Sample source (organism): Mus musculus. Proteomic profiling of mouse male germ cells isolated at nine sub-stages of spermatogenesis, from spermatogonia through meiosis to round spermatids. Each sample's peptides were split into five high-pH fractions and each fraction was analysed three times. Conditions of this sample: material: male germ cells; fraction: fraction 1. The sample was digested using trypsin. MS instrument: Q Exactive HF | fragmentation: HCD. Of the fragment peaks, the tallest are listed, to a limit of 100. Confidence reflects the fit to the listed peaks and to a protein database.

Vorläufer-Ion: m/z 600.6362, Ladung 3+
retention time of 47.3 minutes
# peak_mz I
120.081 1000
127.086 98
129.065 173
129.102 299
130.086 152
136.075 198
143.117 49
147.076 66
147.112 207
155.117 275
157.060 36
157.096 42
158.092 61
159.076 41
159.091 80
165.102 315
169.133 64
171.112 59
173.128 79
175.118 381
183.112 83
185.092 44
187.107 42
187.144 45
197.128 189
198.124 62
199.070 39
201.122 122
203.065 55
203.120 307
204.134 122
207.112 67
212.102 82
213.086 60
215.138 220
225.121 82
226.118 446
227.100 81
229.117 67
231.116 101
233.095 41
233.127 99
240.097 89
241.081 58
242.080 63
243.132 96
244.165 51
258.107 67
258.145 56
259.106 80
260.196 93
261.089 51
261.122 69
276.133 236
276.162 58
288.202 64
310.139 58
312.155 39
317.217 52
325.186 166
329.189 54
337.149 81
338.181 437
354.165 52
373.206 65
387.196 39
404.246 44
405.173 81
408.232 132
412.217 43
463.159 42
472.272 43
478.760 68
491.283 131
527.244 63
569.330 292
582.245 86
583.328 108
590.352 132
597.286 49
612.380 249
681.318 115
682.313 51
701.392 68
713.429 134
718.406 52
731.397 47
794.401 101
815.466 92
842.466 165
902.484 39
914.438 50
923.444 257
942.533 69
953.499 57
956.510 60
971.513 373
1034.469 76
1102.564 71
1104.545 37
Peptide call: ELEPQVSDSPQVSSLGK
How sure: almost certain
Other possibilities: none found
Elemental formula: C76H126N20O30; Precursor error: -4.5 ppm; Bond coverage: 12 of 16; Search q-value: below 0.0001; Taxon: Mus musculus; Precursor neutral mass: 1798.887 Da
Fragment ions: 147.112 = y1 | 204.134 = y2 | 317.217 = y3 | 404.246 = y4 | 491.283 = y5 | 590.352 = y6 | 718.406 = y7 | 815.466 = y8 | 408.232 = y8 2+ | 902.484 = y9 | 1104.545 = y11 | 243.132 = b2 | 597.286 = b5 | 129.102 = y1-H2O | 130.086 = y1-NH3 | 187.107 = y2-NH3 | 701.392 = y7-NH3 | 225.121 = b2-H2O | 354.165 = b3-H2O | 215.138 = a2
Looks chimeric with: FQELVEDYR (2+, m/z 599.79): 175.118 = y1 | 276.133 = b2 | 338.181 = y2 | 405.173 = b3 | 582.245 = y4 | 681.318 = y5 | 794.401 = y6 | 923.444 = y7